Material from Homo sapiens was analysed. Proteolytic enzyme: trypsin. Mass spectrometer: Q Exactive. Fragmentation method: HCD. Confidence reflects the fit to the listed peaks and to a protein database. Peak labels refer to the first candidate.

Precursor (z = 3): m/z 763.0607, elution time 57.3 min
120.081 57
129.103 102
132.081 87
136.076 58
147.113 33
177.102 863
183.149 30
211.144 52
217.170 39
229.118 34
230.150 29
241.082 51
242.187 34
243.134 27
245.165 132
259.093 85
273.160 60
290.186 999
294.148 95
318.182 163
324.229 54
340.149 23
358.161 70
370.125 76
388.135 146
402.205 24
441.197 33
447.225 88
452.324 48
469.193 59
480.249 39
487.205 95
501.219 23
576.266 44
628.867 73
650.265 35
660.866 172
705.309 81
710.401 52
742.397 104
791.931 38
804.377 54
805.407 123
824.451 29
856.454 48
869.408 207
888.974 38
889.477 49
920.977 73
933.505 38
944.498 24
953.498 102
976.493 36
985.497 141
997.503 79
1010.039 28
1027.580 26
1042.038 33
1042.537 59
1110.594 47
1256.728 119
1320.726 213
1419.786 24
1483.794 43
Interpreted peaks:
* 147.113 = y1 +K
* 294.148 = y2 +M[Oxidation]
* 480.249 = y4 +SV
* 869.408 = y7 +PYE
* 997.503 = y8 +K
* 1110.594 = y9 +L
* 1320.726 = y11 +PL
* 660.866 = y11^2
* 1483.794 = y12 +Y
* 742.397 = y12^2
* 791.931 = y13^2 +V
* 856.454 = y14^2 +E
* 920.977 = y15^2 +E
* 985.497 = y16^2 +E
* 1042.038 = y17^2 +L
* 318.182 = b2 +[Carbamidomethyl]-FL
* 447.225 = b3 +E
* 576.266 = b4 +E
* 705.309 = b5 +E
* 804.377 = b6 +V
* 129.103 = y1-H2O
* 230.150 = y2-CH4SO
* 805.407 = y7-CH4SO
* 933.505 = y8-CH4SO
* 1256.728 = y11-CH4SO
* 628.867 = y11-CH4SO^2
* 1419.786 = y12-CH4SO
* 710.401 = y12-CH4SO^2
* 824.451 = y14-CH4SO^2
* 888.974 = y15-CH4SO^2
* 953.498 = y16-CH4SO^2
* 976.493 = y16-H2O^2
* 1010.039 = y17-CH4SO^2
* 177.102 = a1
* 290.186 = a2
* 183.149 = int PL-CO
* 211.144 = int PL
* 229.118 = int EV
* 241.082 = int EE-H2O
* 242.187 = int LK
* 243.134 = int LE
* 259.093 = int EE
* 324.229 = int PLL
* 340.149 = int EEV-H2O
* 358.161 = int EEV
* 370.125 = int EEE-H2O
* 388.135 = int EEE
* 452.324 = int PLLK
* 487.205 = int EEEV
* 501.219 = int LEEE
* 120.081 = F immonium
* 136.076 = Y immonium
* 889.477 = y15-CH4SO^2 M+1
* 1042.537 = y17^2 M+1
Ranked matches:
* [Carbamidomethyl]-FLEEEVYPLLKPYESVM[Oxidation]K | 0.85
PTMs: carbamidomethylation on the N-terminus and oxidation on M17
Molecular formula: C107H163N21O32S
Calculated mass: 2286.1494 Da
Bonds covered: 13 of 17
From protein: Adenylosuccinate lyase (ADSL, P30566)
Protein positions: 460-477
Measured neutral mass: 2286.160 Da
Residues whose order the peaks leave open: P8-L9, P12-E14, S15-V16